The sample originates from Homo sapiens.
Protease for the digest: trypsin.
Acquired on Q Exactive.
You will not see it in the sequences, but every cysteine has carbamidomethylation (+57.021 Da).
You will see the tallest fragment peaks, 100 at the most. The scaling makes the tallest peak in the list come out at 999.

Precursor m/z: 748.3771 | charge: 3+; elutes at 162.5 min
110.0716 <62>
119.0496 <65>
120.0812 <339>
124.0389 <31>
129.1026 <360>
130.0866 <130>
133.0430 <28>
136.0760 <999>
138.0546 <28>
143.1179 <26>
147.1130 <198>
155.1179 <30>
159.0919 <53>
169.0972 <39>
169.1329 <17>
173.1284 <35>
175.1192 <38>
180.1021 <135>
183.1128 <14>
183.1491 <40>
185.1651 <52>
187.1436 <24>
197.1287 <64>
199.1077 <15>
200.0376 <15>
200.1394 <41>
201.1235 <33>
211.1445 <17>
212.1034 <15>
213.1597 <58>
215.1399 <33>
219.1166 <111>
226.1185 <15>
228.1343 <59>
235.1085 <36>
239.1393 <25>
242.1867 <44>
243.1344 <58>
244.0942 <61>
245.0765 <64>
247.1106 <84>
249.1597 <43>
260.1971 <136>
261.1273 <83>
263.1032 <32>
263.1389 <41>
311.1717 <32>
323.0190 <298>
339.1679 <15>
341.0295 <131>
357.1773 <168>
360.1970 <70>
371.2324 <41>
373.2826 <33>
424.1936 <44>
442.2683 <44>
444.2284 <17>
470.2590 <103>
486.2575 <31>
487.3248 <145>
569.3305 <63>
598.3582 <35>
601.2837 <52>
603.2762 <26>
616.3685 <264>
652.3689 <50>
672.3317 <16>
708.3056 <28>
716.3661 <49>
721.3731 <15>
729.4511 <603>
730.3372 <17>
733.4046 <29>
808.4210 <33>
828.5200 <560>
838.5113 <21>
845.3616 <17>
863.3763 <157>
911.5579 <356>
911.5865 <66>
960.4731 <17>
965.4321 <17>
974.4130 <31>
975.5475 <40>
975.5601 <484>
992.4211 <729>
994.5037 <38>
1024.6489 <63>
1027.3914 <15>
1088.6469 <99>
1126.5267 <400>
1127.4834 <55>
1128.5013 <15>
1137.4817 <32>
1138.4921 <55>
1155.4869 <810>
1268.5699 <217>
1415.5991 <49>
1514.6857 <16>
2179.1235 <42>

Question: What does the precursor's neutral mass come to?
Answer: It is 2242.109 Da, since (m/z − 1.00728) × 3 gives that value.

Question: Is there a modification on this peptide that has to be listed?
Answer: Yes, it bears oxidation on M11.

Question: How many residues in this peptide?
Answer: 18 residues long.

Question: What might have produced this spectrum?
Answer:
1. KLEDDFDEYIM[+15.9949]VIENIIK, firm, 99%

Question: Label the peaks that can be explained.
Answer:
immonium F 120.0812
y1-H2O 129.1026
y1-NH3 130.0866
immonium Y 136.0760
y1 147.1130
internal VI-CO 185.1651
y3 2+ 187.1436
internal NI-CO 200.1394
internal VI 213.1597
internal LE-CO 215.1399
internal M[+15.9949]V-CO 219.1166
internal NI 228.1343
internal DF-CO 235.1085
b2 242.1867
internal LE 243.1344
internal EN 244.0942
internal ED 245.0765
internal M[+15.9949]V 247.1106
y2 260.1971
internal IM[+15.9949] 261.1273
internal DF 263.1032
internal IEN-H2O 339.1679
internal IEN 357.1773
internal IM[+15.9949]V 360.1970
b3 371.2324
y3 373.2826
internal YIM[+15.9949] 424.1936
internal IENI 470.2590
b4 486.2575
y4 487.3248
y5-H2O 598.3582
b5 601.2837
y5 616.3685
b11 2+ 708.3056
y6 729.4511
b6-H2O 730.3372
y7 828.5200
b7-H2O 845.3616
b7 863.3763
y8-CH4SO 911.5579
b8-H2O 974.4130
y8 975.5601
b8 992.4211
y9 1088.6469
a9 1127.4834
b9-H2O 1137.4817
b9 1155.4869
b10 1268.5699
b11 1415.5991
b12 1514.6857

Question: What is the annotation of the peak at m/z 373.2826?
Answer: The signal at m/z 373.2826 is annotated y3: the last 3 residues (IIK), charge 1+.